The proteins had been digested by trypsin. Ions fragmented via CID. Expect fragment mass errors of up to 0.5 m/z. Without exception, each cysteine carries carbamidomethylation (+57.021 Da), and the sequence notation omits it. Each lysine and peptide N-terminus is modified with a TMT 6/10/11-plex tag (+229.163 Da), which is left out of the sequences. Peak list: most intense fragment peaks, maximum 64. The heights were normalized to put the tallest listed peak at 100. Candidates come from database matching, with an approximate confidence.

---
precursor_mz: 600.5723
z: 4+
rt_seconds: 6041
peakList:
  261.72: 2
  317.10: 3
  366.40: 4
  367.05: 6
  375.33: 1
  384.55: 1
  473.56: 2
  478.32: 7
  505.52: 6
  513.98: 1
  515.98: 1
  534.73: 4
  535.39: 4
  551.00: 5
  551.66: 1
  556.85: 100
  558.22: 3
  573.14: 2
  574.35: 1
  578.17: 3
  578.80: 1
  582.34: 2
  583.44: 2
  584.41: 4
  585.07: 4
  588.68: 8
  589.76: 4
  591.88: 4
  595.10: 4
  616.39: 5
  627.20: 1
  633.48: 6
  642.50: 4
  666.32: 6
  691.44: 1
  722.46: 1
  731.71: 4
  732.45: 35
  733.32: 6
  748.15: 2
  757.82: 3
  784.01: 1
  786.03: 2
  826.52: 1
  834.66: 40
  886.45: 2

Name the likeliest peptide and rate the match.
QFQVPGPGQYIPEHSEK [99%]

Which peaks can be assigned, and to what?
556.85: y13^3
585.07: b9^2
633.48: b3
732.45: b4
733.32: b4 isotope
834.66: y13^2
886.45: b6

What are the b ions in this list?
b3, b4, b6 and b9.

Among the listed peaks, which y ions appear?
y13.

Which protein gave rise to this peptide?
Tripartite motif containing 35-30 (cimap1b, A0A671YE86), residues 99 to 115.